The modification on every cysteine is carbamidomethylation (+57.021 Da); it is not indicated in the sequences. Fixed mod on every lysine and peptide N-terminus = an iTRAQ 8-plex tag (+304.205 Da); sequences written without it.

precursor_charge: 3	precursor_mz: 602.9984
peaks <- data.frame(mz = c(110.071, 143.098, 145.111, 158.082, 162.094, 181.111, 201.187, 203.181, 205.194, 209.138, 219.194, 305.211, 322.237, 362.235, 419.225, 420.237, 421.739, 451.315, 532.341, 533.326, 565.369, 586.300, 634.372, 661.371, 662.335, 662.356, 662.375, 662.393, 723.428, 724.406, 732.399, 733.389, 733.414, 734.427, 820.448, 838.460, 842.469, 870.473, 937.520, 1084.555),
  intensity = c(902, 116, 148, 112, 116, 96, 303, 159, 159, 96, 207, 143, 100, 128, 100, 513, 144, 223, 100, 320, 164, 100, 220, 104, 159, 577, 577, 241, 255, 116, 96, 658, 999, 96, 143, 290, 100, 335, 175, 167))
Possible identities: {"DLEAHVDSANK": "99%"}
Modified residues: only the fixed ones
Molecular formula: C63[13C]14H127N21[15N]2O26
Explained intensity: 56%
Bond coverage: 10 of 10
Source protein: Myosin-9 (MYH9, A0ABI7YXZ1)
Position in protein: 1642-1652
Precursor neutral mass: 1805.973 Da
Peak assignments:
  451.315 y1
  565.369 y2
  723.428 y4
  838.460 y5
  937.520 y6
  420.237 b1
  533.326 b2
  662.375 b3
  733.414 b4
  870.473 b5
  1084.555 b7
  586.300 b8++
  820.448 y5-H2O
  634.372 a3
  842.469 a5
  110.071 imm. H

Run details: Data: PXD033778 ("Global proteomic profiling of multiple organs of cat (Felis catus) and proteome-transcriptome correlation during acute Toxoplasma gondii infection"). Material from Felis catus was analysed. Conditions of this sample: time: 7 days post-infection. The proteins had been digested by trypsin. Which instrument? TripleTOF 5600.